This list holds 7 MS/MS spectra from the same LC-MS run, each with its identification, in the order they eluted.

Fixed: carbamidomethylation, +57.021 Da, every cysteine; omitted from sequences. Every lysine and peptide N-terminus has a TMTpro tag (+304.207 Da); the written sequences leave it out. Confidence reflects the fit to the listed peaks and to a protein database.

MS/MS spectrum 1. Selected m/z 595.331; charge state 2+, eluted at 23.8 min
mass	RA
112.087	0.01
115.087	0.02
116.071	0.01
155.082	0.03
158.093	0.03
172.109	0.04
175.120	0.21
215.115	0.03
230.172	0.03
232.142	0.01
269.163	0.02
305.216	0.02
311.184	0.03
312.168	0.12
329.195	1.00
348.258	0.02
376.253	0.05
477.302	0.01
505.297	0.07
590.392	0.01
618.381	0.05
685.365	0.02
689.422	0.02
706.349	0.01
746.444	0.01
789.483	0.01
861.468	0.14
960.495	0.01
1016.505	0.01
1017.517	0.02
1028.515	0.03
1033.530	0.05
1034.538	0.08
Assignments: 112.087 [imm. R-NH3], 155.082 [int(PG)], 158.093 [y1-NH3], 175.120 [y1], 215.115 [y2-NH3], 232.142 [y2], 305.216 [whole tag], 311.184 [y3-H2O], 312.168 [y3-NH3], 329.195 [y3], 348.258 [a1], 376.253 [b1], 477.302 [a2], 505.297 [b2], 590.392 [a3], 618.381 [b3], 685.365 [y7], 689.422 [b4], 746.444 [b5], 861.468 [b6]
Sequence: AELAGDPGR 0.99
Chemical formula: C44[13C]7H85N13[15N]2O17

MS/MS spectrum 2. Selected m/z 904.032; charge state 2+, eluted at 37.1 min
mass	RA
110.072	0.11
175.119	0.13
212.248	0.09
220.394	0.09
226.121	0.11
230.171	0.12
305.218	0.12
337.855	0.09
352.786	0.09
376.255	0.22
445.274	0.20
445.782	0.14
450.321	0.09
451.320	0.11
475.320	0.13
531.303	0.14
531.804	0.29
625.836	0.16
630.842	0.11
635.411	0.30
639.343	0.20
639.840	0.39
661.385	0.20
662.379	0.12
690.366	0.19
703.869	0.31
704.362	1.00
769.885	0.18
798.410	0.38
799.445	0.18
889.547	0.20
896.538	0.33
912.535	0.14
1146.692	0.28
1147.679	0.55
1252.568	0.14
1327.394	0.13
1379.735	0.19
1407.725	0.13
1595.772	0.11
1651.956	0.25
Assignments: 110.072 [imm. H], 175.119 [y1], 305.218 [whole tag], 376.255 [b1], 475.320 [b2], 661.385 [b4], 896.538 [y8], 1146.692 [y10]
Sequence: AVADHIPQLVQGVR 0.90
Chemical formula: C74[13C]7H136N22[15N]2O22

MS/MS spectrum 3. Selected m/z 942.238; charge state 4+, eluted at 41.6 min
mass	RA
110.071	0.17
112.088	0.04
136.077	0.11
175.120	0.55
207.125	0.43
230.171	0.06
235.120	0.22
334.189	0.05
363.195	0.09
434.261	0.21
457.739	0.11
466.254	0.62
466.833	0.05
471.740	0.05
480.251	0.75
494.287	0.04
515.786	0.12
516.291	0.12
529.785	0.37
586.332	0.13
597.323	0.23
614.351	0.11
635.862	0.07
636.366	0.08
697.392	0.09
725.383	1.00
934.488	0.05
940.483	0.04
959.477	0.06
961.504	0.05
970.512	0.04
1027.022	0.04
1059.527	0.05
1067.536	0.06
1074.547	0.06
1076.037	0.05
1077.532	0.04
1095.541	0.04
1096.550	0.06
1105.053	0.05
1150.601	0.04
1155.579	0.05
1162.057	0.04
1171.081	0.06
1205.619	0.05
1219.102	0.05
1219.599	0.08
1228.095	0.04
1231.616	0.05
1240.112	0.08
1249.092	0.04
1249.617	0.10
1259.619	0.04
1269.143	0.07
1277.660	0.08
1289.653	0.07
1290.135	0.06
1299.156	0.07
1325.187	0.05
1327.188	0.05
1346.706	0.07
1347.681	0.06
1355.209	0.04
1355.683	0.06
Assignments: 110.071 [imm. H], 112.088 [imm. R-NH3], 136.077 [imm. Y], 175.120 [y1], 207.125 [int(PH-CO)], 235.120 [int(PH)], 334.189 [int(PHV)], 434.261 [b1], 471.740 [b5-NH3 2+], 480.251 [b5 2+], 494.287 [y3], 529.785 [b6 2+], 586.332 [b7 2+], 597.323 [b2], 635.862 [b8 2+], 636.366 [b8 2+ isotope], 697.392 [a3], 725.383 [b3], 1027.022 [y16 2+], 1095.541 [y18-NH3 2+], 1150.601 [y8], 1240.112 [y21-NH3 2+]
Sequence: EYQPHVIVSTTGPNPFNTLTDRELEEYRR 0.90
Chemical formula: C160[13C]7H258N44[15N]2O53

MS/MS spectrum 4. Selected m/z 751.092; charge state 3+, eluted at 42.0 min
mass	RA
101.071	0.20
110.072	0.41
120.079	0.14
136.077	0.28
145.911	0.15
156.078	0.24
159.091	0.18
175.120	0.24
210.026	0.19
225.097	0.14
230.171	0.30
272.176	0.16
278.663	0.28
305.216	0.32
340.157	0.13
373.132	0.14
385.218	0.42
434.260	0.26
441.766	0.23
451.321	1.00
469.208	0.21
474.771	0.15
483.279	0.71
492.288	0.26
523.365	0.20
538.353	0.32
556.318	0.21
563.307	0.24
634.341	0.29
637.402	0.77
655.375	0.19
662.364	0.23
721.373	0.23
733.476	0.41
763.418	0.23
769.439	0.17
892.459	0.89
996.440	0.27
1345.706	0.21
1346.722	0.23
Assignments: 101.071 [imm. Q], 110.072 [imm. H], 278.663 [b3 2+], 305.216 [whole tag], 385.218 [b5 2+], 441.766 [b6 2+], 451.321 [y1], 483.279 [b7-H2O 2+], 492.288 [b7 2+], 538.353 [y2], 556.318 [b3], 634.341 [b10-NH3 2+], 655.375 [b4], 769.439 [b5], 892.459 [b15-NH3 2+]
Sequence: GGHVNLTMLGAMQVSK 0.90
Chemical formula: C85[13C]14H169N23[15N]4O27S2

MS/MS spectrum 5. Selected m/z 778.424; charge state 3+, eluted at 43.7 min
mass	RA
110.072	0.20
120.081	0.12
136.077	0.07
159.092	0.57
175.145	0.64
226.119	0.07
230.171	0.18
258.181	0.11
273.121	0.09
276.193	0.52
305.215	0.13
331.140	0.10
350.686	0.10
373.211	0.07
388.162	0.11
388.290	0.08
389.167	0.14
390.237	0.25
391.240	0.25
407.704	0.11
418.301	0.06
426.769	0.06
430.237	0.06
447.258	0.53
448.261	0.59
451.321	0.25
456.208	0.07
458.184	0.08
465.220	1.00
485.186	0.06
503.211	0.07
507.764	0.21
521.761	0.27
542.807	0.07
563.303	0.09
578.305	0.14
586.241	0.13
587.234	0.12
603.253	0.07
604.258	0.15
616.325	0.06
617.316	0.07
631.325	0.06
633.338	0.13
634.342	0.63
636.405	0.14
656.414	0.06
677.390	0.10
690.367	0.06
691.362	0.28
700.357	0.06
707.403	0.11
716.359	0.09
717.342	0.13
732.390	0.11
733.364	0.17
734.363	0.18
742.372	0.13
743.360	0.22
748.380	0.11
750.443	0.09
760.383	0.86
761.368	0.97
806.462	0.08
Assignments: 110.072 [imm. H], 159.092 [imm. W], 305.215 [whole tag], 350.686 [b3 2+], 407.704 [b4 2+], 451.321 [y1], 456.208 [b5-H2O 2+], 465.220 [b5 2+], 521.761 [b6 2+], 563.303 [b2], 578.305 [b7 2+], 636.405 [y3], 690.367 [b10-NH3 2+], 700.357 [b3]
Sequence: EEHNDILAVADWGQK 0.99
Chemical formula: C91[13C]14H163N23[15N]4O32

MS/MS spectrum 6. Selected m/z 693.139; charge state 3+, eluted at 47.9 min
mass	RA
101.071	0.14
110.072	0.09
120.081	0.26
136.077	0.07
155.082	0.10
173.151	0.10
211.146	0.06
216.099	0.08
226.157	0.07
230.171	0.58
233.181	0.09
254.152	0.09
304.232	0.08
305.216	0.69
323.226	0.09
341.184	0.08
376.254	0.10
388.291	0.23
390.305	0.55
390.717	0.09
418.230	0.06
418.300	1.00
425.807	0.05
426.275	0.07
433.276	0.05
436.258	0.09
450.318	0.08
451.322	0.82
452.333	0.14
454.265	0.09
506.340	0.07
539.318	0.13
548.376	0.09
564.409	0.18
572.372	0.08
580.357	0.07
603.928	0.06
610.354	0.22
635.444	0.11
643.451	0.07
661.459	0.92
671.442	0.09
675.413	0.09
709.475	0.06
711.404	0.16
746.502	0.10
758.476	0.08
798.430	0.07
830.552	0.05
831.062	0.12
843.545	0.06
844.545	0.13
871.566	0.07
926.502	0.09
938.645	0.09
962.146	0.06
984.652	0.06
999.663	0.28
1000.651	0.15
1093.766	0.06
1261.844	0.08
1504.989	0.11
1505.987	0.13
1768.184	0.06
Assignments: 254.152 [int(PGV)], 305.216 [whole tag], 341.184 [int(PGVS)], 390.305 [a1], 418.300 [b1], 451.322 [y1], 454.265 [int(PGVSL)], 564.409 [y2], 572.372 [b3], 603.928 [y5 2+], 643.451 [y3-H2O], 661.459 [y3], 671.442 [b4], 758.476 [b5], 830.552 [y10 2+], 871.566 [b6], 984.652 [b7], 1093.766 [y4]
Sequence: LPGVSLLKPLK 0.99
Chemical formula: C80[13C]21H176N16[15N]6O22
Another precursor seems to contribute: AYATSQQIFQAIK, charge 3, m/z 693.07; its peaks: 539.318 [b2], 610.354 [b3], 635.444 [y3], 711.404 [b4], 798.430 [b5]

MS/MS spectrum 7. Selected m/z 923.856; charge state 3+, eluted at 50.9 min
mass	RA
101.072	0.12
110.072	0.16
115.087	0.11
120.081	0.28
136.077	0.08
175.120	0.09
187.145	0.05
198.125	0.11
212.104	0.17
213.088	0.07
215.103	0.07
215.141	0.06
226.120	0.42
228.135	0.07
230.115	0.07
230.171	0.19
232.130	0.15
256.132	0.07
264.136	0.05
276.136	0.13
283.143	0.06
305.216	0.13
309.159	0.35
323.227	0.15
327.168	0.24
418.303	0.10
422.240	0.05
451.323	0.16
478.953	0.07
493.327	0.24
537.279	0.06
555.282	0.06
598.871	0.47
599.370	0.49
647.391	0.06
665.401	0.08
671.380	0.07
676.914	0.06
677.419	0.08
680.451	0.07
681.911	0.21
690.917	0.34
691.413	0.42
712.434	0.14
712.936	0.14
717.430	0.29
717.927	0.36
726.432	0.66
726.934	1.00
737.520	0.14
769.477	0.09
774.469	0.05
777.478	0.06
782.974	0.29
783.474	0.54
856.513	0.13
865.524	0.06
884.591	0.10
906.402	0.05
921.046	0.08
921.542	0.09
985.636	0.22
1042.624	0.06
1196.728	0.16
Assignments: 101.072 [imm. Q], 120.081 [imm. F], 215.103 [y2-NH3], 232.130 [y2], 256.132 [int(PSA)], 305.216 [whole tag], 309.159 [int(PNP)], 327.168 [int(PQT)], 493.327 [b3 2+], 598.871 [b5 2+], 599.370 [b5 2+ isotope], 647.391 [b6 2+], 671.380 [y6], 681.911 [b7-H2O 2+], 690.917 [b7 2+], 717.430 [b8-H2O 2+], 717.927 [b8-NH3 2+], 726.432 [b8 2+], 726.934 [b8 2+ isotope], 737.520 [b1], 774.469 [b9-NH3 2+], 782.974 [b9 2+], 783.474 [b9 2+ isotope], 856.513 [b10 2+], 884.591 [b2], 985.636 [b3], 1196.728 [b5]
Sequence: KFTPNPSAIFQTSAPQTLNV 0.99
Chemical formula: C114[13C]14H203N27[15N]4O36

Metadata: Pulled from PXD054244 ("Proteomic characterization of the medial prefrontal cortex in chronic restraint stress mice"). Species sampled: Mus musculus. Experimental condition: material: medial prefrontal cortex. Protease: trypsin. Instrument = Orbitrap Fusion Lumos.